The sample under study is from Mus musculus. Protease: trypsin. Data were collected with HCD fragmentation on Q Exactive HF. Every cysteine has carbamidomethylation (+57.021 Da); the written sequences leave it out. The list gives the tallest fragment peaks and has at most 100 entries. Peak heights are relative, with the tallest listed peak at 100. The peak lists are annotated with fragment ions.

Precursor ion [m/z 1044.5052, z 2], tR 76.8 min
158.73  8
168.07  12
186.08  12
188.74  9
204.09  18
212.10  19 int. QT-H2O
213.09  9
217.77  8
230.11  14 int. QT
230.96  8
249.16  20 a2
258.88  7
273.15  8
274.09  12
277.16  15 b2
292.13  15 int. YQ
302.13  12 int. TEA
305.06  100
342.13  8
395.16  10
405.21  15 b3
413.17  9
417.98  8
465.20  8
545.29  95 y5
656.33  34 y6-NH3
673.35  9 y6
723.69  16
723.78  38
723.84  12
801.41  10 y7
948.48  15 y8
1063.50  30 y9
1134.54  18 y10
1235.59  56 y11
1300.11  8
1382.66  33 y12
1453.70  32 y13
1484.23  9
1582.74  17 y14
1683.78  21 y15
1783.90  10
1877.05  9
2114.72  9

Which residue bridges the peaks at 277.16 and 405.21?
The gap is 128.05, which matches glutamine (Q), residue mass 128.06.

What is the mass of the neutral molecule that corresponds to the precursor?
Mass (neutral) 2086.996 Da, computed as (m/z − 1.00728) × 2.

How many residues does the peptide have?
It contains 18 residues.

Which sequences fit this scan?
{"LYQTEAFTADFQQPTEAK": "almost certain, 99%"}

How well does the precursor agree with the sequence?
The error is +5.3 ppm, given a calculated m/z of 1044.4997.

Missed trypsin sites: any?
None present.

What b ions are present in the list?
b2 and b3.

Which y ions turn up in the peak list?
y5, y6, y7, y8, y9, y10, y11, y12, y13, y14 and y15.